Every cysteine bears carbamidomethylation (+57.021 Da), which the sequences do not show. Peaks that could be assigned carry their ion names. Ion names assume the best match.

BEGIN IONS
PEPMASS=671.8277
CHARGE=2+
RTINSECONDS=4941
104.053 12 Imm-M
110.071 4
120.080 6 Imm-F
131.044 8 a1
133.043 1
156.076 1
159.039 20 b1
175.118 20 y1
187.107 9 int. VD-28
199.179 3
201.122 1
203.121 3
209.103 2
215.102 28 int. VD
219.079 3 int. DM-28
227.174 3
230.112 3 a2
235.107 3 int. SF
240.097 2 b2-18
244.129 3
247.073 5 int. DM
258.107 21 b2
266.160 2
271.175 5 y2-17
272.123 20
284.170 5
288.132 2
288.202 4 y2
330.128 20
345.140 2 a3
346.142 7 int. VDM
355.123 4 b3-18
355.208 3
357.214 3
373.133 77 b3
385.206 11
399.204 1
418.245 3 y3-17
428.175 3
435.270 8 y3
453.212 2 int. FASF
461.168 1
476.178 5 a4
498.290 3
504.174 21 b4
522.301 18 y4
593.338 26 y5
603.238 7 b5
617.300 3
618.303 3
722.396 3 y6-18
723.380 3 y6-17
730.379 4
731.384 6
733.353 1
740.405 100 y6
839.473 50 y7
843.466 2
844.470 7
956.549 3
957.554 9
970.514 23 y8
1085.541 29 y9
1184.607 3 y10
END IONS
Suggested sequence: [Carbamyl]-DVDMVFASFIR (prob. 0.99)
Modified residues: carbamylation on the N-terminus
Calculated monoisotopic mass: 1341.6387 Da
Precursor mass error: +1.6 ppm
Intensity explained: 80%

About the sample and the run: This sample is of Homo sapiens origin. Sample conditions: strain: HCA2-hTert; material: primary fibroblasts; genotype: wild type; treatment: heavy SILAC labeling (13C6 Arg, 13C6 Lys); time: 4 days of labeling; medium: SILAC MEM with 15% dialyzed FBS; setting: confluent quiescent culture; fraction: 6. Dissociation method: HCD.